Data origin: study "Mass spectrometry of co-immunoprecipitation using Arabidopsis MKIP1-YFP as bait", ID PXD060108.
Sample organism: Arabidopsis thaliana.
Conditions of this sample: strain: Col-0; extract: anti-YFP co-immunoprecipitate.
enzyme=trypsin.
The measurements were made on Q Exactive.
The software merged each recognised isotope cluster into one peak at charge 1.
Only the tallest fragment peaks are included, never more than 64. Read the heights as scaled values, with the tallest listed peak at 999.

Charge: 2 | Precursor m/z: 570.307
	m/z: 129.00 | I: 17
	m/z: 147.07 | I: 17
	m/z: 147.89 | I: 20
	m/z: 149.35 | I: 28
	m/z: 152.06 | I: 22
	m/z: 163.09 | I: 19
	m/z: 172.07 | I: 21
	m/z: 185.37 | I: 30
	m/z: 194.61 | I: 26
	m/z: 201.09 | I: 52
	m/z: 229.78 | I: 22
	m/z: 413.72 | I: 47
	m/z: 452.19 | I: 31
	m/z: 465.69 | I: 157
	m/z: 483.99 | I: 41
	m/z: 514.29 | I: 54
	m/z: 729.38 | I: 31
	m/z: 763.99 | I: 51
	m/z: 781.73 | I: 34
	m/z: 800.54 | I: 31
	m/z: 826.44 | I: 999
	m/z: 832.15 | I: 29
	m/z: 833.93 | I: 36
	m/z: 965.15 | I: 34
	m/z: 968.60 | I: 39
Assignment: EAIPNTPLER
Match probability: 0.90
Next best: none in contention
Formula: C49H82N14O17
Calculated monoisotopic mass: 1138.5982 Da
Share of listed intensity explained: 63%
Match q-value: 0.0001
Source protein: Large ribosomal subunit protein uL14c (rpl14, P56792)
Position in protein: 45-54
Taxon: Arabidopsis thaliana
Observed mass: 1138.599 Da
Assignments:
	m/z: 129.00 | I: 17 unknown
	m/z: 147.07 | I: 17 unknown
	m/z: 147.89 | I: 20 unknown
	m/z: 149.35 | I: 28 unknown
	m/z: 152.06 | I: 22 unknown
	m/z: 163.09 | I: 19 unknown
	m/z: 172.07 | I: 21 unknown
	m/z: 185.37 | I: 30 unknown
	m/z: 194.61 | I: 26 unknown
	m/z: 201.09 | I: 52 b(2)+
	m/z: 229.78 | I: 22 unknown
	m/z: 413.72 | I: 47 y(7)++
	m/z: 452.19 | I: 31 unknown
	m/z: 465.69 | I: 157 unknown
	m/z: 483.99 | I: 41 unknown
	m/z: 514.29 | I: 54 y(4)+
	m/z: 729.38 | I: 31 y(6)+
	m/z: 763.99 | I: 51 unknown
	m/z: 781.73 | I: 34 unknown
	m/z: 800.54 | I: 31 unknown
	m/z: 826.44 | I: 999 y(7)+
	m/z: 832.15 | I: 29 unknown
	m/z: 833.93 | I: 36 unknown
	m/z: 965.15 | I: 34 unknown
	m/z: 968.60 | I: 39 unknown